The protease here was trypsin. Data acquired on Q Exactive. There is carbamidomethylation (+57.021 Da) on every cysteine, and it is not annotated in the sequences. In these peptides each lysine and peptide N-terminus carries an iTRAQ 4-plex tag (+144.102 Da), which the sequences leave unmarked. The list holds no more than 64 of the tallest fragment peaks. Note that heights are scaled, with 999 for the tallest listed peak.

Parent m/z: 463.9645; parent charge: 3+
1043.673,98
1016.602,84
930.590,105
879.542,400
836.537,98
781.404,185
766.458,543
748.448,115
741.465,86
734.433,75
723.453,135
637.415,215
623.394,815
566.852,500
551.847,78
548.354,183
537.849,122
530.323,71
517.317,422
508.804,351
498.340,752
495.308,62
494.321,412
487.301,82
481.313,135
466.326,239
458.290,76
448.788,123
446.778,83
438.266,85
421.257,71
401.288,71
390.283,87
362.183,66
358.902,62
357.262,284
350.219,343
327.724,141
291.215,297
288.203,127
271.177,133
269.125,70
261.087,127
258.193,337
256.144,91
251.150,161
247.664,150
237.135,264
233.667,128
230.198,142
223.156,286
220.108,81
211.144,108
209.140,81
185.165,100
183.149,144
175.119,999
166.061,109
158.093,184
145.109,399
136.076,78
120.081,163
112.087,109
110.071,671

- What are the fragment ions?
  - y1 +R, 175.12
- y2 +L, 288.20
- y3 +I, 401.29
- y4 +P, 498.34
- y5++ +R, 327.72
- y7++ +IE, 448.79
- y8++ +H, 517.32
- y9++ +V, 566.85
- b1 +L, 258.19
- b2 +V, 357.26
- b3 +H, 494.32
- b3++, 247.66
- b6++ +IER, 446.78
- b7++ +P, 495.31
- b8++ +I, 551.85
- y1-NH3, 158.09
- y2-NH3, 271.18
- y4-NH3, 481.31
- y5-NH3, 637.42
- y6-NH3, 766.46
- y7-NH3, 879.54
- y8-NH3, 1016.60
- y8-NH3++, 508.80
- b6-NH3++, 438.27
- a1, 230.20
- a3, 466.33
- prec-NH3+++, 458.29
- internal PI-CO, 183.15
- internal VH-CO, 209.14
- internal PI, 211.14
- internal HI-CO, 223.16
- internal VH, 237.14
- internal HI, 251.15
- internal VHI, 350.22
- imm H, 110.07
- imm R-NH3, 112.09
- cleaved tag, 145.11

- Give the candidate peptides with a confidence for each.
  - LVHIERPILR, 0.99

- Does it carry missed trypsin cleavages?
  None were missed.